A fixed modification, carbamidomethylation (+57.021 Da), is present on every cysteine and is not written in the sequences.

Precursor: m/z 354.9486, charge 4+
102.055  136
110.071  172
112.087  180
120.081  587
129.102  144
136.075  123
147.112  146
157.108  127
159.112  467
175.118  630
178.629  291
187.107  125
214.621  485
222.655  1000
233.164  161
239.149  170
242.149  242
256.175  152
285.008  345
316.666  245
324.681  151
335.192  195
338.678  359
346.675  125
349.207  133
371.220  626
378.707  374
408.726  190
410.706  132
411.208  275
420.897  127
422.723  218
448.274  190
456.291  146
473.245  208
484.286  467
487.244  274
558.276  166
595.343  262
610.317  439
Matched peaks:
y1 +R 175.118
y3 2+ +LR 222.655
y6 2+ +PAE 371.220
y10 3+ 420.897
b2 2+ +RR 157.108
b3 2+ +D 214.621
b5 2+ +FT 338.678
b7 2+ +PA 422.723
b8 2+ +E 487.244
b3-NH3 411.208
b4-NH3 558.276
imm(E) 102.055
imm(R-NH3) 112.087
imm(F) 120.081
Assignment: RRDFTPAELRR
Assignment confidence: 99%
Could also be: n/a
Modifications: none
Calculated monoisotopic mass: 1415.7746 Da
Intensity explained: 47%
Observed mass: 1415.765 Da
Order taken from the database: F4-T5, P6-A7, L9-R10

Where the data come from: Sample organism: Homo sapiens. Experimental condition: strain: HEK293; material: cells; extract: total proteome; method: SILAC labelling; fraction: 11. Enzyme used for proteolysis: trypsin. Fragmentation type: HCD.